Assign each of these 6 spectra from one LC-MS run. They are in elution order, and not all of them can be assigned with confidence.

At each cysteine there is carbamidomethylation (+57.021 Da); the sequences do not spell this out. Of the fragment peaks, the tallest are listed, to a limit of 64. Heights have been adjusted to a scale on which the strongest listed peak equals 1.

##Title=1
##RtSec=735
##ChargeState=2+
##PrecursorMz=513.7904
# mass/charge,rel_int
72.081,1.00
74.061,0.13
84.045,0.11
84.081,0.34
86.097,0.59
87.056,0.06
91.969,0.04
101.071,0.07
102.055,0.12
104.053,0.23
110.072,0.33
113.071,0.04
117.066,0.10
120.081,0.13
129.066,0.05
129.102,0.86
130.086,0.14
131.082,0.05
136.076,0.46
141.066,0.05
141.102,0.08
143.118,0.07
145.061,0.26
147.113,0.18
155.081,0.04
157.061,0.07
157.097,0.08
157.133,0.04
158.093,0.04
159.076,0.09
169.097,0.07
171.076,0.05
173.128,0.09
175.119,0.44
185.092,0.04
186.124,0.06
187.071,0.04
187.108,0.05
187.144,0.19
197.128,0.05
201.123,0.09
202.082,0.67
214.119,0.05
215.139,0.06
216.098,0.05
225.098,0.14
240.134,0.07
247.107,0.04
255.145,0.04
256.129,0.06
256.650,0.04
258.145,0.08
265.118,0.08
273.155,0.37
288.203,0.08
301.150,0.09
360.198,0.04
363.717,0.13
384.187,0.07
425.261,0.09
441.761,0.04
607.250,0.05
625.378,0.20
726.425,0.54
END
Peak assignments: 72.081 (imm(V)), 74.061 (imm(T)), 86.097 (imm(L/I)), 110.072 (imm(H)), 117.066 (a2), 129.102 (int. GV-CO), 145.061 (b2), 157.097 (int. GV), 158.093 (y1-NH3), 173.128 (int. VT-CO), 175.119 (y1), 187.144 (int. TI-CO), 197.128 (int. TI-H2O), 201.123 (int. VT), 202.082 (b3), 214.119 (int. GGV), 215.139 (int. TI), 225.098 (int. SH), 240.134 (int. GVT-H2O), 258.145 (int. GVT), 273.155 (a4), 288.203 (y2), 301.150 (b4), 363.717 (y6(2+)), 384.187 (b5-H2O), 425.261 (y3), 441.761 (y8(2+)), 625.378 (y5), 726.425 (y6)
Rank 1: SGGVTISHLR - probable
PTMs: none
Theoretical neutral mass: 1025.5618 Da
Precursor mass error: +4.3 ppm
Measured neutral mass: 1025.566 Da

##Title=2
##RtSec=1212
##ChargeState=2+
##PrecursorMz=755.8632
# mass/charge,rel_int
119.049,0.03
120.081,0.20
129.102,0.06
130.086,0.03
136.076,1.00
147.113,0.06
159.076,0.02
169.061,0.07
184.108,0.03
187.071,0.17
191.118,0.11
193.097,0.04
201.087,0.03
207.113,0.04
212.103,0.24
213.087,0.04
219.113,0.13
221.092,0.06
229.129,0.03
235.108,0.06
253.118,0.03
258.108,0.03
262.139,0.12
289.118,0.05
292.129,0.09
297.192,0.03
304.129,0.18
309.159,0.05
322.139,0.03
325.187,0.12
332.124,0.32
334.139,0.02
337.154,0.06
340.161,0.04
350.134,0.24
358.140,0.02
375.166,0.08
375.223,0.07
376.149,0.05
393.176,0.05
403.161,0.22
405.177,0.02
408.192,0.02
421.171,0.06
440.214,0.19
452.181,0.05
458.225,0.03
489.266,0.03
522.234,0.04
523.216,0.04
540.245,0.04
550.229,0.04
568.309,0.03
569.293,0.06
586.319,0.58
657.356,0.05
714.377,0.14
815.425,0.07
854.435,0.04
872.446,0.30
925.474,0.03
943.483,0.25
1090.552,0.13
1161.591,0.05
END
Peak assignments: 120.081 (imm(F)), 129.102 (y1-H2O), 130.086 (y1-NH3), 136.076 (imm(Y)), 147.113 (y1), 262.139 (y2), 325.187 (int. PNI), 340.161 (int. GAPN), 375.223 (y3), 440.214 (int. PNID), 489.266 (y4), 568.309 (y5-H2O), 569.293 (y5-NH3), 586.319 (y5), 657.356 (y6), 714.377 (y7)
Rank 1: NEDYFKGAPNIDK - probable
PTMs: none
Theoretical neutral mass: 1509.7100 Da
Precursor mass error: +1.2 ppm
Measured neutral mass: 1509.712 Da

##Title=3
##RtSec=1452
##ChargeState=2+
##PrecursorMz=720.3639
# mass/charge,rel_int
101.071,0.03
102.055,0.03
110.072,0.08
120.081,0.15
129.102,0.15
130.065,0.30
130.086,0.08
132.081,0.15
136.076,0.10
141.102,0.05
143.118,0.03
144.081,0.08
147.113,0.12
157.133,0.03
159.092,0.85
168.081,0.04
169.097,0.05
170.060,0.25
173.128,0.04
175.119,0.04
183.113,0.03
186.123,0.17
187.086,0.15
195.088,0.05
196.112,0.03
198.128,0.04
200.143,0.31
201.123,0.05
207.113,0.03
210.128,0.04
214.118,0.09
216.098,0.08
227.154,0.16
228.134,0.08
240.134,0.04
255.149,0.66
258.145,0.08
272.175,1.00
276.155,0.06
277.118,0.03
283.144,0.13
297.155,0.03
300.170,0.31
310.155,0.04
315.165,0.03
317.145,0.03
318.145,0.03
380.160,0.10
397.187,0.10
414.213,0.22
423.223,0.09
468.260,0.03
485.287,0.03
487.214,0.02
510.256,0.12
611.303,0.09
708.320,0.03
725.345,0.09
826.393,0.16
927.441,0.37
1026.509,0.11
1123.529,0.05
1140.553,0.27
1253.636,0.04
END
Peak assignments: 102.055 (imm(E)), 120.081 (imm(F)), 129.102 (y1-H2O), 130.086 (y1-NH3), 147.113 (y1), 159.092 (imm(W)), 173.128 (int. VT-CO), 183.113 (int. VT-H2O), 186.123 (int. NV-CO), 201.123 (int. VT), 214.118 (int. NV), 216.098 (int. TN), 228.134 (int. LN), 258.145 (y2-H2O), 272.175 (a2), 276.155 (y2), 277.118 (int. FE), 297.155 (int. NVT-H2O), 300.170 (b2), 315.165 (int. NVT), 317.145 (int. TTN), 397.187 (b3-NH3), 414.213 (b3), 423.223 (y3), 510.256 (y4), 611.303 (y5), 708.320 (y6-NH3), 725.345 (y6), 826.393 (y7), 927.441 (y8), 1026.509 (y9), 1123.529 (y10-NH3), 1140.553 (y10), 1253.636 (y11)
Rank 1: WLNVTTNTSFEK - secure
PTMs: none
Theoretical neutral mass: 1438.7092 Da
Precursor mass error: +2.8 ppm
Measured neutral mass: 1438.713 Da

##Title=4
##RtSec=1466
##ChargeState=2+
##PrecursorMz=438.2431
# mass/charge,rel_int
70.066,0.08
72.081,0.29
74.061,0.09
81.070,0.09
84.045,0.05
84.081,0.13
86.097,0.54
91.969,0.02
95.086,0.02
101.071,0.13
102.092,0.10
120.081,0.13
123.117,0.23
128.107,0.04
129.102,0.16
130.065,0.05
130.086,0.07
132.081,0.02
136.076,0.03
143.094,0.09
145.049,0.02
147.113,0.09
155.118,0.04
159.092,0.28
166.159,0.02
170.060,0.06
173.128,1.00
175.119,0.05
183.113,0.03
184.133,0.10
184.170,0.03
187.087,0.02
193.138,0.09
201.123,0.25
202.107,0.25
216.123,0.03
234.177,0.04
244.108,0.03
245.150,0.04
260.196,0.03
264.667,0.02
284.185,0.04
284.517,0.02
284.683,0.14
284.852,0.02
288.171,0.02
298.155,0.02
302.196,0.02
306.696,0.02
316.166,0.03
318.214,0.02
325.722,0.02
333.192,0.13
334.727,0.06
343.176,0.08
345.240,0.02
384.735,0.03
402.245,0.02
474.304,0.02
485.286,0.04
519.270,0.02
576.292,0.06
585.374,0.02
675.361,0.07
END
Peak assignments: 72.081 (imm(V)), 74.061 (a1), 84.081 (imm(K-NH3)), 129.102 (y1-H2O), 130.086 (y1-NH3), 147.113 (y1), 159.092 (imm(W)), 173.128 (a2), 183.113 (b2-H2O), 201.123 (b2), 244.108 (int. GW), 316.166 (y2-NH3), 333.192 (y2), 343.176 (int. VGW), 519.270 (y3), 576.292 (y4), 675.361 (y5)
Rank 1: TVVGWWK - probable
PTMs: none
Theoretical neutral mass: 874.4701 Da
Precursor mass error: +1.7 ppm
Measured neutral mass: 874.472 Da

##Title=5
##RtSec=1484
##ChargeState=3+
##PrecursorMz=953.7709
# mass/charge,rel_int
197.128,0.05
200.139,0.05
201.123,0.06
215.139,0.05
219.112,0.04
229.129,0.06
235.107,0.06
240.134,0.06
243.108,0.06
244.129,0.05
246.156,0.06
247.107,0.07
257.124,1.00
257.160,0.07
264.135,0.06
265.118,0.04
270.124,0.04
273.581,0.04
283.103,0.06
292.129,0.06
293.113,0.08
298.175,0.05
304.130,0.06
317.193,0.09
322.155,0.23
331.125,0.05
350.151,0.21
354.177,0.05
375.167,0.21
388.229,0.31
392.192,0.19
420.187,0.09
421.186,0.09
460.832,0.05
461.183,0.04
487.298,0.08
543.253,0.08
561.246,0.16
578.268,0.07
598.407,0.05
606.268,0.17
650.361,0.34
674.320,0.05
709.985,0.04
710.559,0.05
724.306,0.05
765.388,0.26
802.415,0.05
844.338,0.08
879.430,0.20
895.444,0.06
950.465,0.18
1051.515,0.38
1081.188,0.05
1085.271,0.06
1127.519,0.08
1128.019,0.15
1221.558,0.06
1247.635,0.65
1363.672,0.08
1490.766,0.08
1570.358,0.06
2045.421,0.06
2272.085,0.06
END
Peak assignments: no assignments
Rank 1: unidentified
Measured neutral mass: 2858.291 Da

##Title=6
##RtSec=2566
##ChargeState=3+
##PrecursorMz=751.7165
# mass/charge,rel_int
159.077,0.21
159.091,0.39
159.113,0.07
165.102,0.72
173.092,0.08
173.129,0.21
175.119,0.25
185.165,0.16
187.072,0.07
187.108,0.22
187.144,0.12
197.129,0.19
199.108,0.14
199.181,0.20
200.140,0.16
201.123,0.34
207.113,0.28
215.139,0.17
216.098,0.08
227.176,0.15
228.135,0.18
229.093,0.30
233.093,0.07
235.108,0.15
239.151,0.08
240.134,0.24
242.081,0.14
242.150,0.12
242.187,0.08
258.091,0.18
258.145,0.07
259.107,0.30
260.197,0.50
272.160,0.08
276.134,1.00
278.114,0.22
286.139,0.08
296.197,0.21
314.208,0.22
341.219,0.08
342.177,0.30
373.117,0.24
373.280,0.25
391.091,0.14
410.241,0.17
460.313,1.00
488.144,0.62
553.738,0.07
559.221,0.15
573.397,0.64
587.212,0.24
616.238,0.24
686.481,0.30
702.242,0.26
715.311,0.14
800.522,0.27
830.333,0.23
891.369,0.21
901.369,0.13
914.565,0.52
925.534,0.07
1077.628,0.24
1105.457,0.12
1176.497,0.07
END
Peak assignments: no assignments
Rank 1: none found
Measured neutral mass: 2252.128 Da

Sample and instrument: The digest was prepared with trypsin. Fragment spectra were generated by HCD and measured on Q Exactive.